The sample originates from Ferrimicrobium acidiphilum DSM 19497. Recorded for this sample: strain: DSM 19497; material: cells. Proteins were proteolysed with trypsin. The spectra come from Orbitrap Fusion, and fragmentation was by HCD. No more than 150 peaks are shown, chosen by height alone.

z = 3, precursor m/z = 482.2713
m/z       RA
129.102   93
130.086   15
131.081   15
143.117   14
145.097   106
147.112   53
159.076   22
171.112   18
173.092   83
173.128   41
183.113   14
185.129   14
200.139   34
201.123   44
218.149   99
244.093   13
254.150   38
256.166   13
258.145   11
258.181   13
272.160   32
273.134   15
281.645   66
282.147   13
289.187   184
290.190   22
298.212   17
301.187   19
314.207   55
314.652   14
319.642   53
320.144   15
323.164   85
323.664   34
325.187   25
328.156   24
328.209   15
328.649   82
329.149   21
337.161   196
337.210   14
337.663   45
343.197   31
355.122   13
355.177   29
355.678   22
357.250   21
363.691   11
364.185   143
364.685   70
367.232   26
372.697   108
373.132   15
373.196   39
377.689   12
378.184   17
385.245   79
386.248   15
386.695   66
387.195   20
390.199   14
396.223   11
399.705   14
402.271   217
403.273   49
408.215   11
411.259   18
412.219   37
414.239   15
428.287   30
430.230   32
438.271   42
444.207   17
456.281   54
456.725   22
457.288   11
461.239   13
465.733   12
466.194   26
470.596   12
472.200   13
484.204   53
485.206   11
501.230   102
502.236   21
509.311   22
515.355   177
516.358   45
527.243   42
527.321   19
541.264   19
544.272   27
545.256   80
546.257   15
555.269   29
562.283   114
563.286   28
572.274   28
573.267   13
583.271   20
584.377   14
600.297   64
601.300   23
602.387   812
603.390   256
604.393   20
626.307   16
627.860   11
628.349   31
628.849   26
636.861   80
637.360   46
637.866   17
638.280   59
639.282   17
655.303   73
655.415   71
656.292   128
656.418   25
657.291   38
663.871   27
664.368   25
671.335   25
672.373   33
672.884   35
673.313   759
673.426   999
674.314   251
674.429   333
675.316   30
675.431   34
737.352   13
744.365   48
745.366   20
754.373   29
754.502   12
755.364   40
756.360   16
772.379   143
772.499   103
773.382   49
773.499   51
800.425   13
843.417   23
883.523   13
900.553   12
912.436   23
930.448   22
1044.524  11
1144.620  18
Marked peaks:
  147.112 y(1)
  218.149 y(2)
  289.187 y(3)
  145.097 y(3)(2+)
  402.271 y(4)
  515.355 y(5)
  258.181 y(5)(2+)
  602.387 y(6)
  673.426 y(7)
  772.499 y(8)
  900.553 y(9)
  1144.620 y(11)
  636.861 y(12)(2+)
  672.373 y(13)(2+)
  173.092 b(2)
  301.187 b(3)
  430.230 b(4)
  545.256 b(5)
  273.134 b(5)(2+)
  673.313 b(6)
  337.161 b(6)(2+)
  772.379 b(7)
  386.695 b(7)(2+)
  843.417 b(8)
  930.448 b(9)
  465.733 b(9)(2+)
  129.102 y(1)-H2O
  130.086 y(1)-NH3
  200.139 y(2)-H2O
  201.123 y(2)-NH3
  272.160 y(3)-NH3
  385.245 y(4)-NH3
  584.377 y(6)-H2O
  655.415 y(7)-H2O
  328.209 y(7)-H2O(2+)
  883.523 y(9)-NH3
  627.860 y(12)-H2O(2+)
  628.349 y(12)-NH3(2+)
  663.871 y(13)-NH3(2+)
  412.219 b(4)-H2O
  527.243 b(5)-H2O
  655.303 b(6)-H2O
  656.292 b(6)-NH3
  328.156 b(6)-H2O(2+)
  328.649 b(6)-NH3(2+)
  754.373 b(7)-H2O
  755.364 b(7)-NH3
  377.689 b(7)-H2O(2+)
  378.184 b(7)-NH3(2+)
  912.436 b(9)-H2O
  456.725 b(9)-H2O(2+)
  131.081 int AS-CO
  143.117 int VA-CO
  159.076 int AS
  171.112 int VA
  185.129 int LA
  244.093 int N[+0.9840]Q
  256.166 int LAA
  258.145 int KE
  298.212 int LLA
  314.207 int SLL
  355.122 int EN[+0.9840]Q-H2O
  373.132 int EN[+0.9840]Q
  444.207 int AKEN[+0.9840]
  472.200 int EN[+0.9840]QV
  501.230 int KEN[+0.9840]Q
  290.190 y(3) 13C
  329.149 b(6)-NH3(2+) 13C
  337.663 b(6)(2+) 13C
  386.248 y(4)-NH3 13C
  387.195 b(7)(2+) 13C
  403.273 y(4) 13C
  502.236 int KEN[+0.9840]Q 13C
  516.358 y(5) 13C
  546.257 b(5) 13C
  603.390 y(6) 13C
  604.393 y(6) 13C2
  628.849 y(12)-NH3(2+) 13C
  637.360 y(12)(2+) 13C
  637.866 y(12)(2+) 13C2
  656.418 y(7)-H2O 13C
  657.291 b(6)-NH3 13C
  664.368 y(13)-NH3(2+) 13C
  674.314 b(6) 13C
  674.429 y(7) 13C
  675.316 b(6) 13C2
  675.431 y(7) 13C2
  773.382 b(7) 13C
  773.499 y(8) 13C
Best candidate: TAKEN[+0.9840]QVASLLAAK [fairly confident, 90%] or TAKENQ[+0.9840]VASLLAAK [doubtful, 10%]
Positional isomers that this scan does not fully resolve.
Modifications: deamidation on N5; Molecular formula: C62H109N17O22; Monoisotopic mass: 1443.7933 Da; Mass error: -0.9 ppm; Share of listed intensity explained: 79%; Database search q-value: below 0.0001; From protein: Protein-export membrane protein SecF (secF, A0A0D8FY72); Residues: 137-150